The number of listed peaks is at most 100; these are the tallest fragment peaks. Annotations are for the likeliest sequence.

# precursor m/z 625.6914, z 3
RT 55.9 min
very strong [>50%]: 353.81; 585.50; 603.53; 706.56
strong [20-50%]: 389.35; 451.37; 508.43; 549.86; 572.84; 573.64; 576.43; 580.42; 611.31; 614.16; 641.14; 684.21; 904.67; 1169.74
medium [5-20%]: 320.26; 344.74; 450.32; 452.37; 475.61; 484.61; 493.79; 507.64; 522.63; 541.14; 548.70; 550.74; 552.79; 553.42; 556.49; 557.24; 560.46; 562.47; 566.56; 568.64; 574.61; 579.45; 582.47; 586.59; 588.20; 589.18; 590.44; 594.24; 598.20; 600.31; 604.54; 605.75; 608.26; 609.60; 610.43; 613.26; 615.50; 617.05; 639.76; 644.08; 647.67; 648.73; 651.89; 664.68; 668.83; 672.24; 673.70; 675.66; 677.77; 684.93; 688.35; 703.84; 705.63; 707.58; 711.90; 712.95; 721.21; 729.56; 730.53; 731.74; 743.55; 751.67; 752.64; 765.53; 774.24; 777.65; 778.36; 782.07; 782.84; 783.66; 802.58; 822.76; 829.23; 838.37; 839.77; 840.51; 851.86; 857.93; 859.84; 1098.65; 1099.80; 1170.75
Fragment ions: 451.37 (y1) | 508.43 (y2) | 609.60 (y3) | 706.56 (y4) | 353.81 (y4^2+) | 777.65 (y5) | 389.35 (y5^2+) | 673.70 (y11^2+) | 774.24 (y13^2+) | 1098.65 (b11) | 549.86 (b11^2+) | 1169.74 (b12) | 585.50 (b12^2+) | 684.21 (b14^2+) | 712.95 (b15^2+) | 600.31 (b6-NH3) | 576.43 (b12-H2O^2+) | 452.37 (y1 isotope) | 707.58 (y4 isotope) | 1099.80 (b11 isotope) | 1170.75 (b12 isotope)
Candidate: TVQSNSPISALAPTGK[TMTpro] [firm]
Mods: a TMTpro tag on K16; Molecular formula: C75[13C]7H140N20[15N]2O27; Calculated mass: 1874.0434 Da; Precursor error: +4.8 ppm; Explained intensity: 39%; Cleavages seen: 7 of 15; Source protein: Vesicle-associated membrane protein-associated protein B/C (VAPB, O95292); Species: Homo sapiens; Order taken from the database: T1-Q3, S4-N5, S6-L11

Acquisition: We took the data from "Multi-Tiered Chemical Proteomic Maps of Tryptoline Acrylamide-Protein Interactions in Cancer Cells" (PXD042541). Source species: Homo sapiens. Protease: trypsin. Method used for fragmentation: CID. The fragment scans are low resolution (about ±0.5 m/z).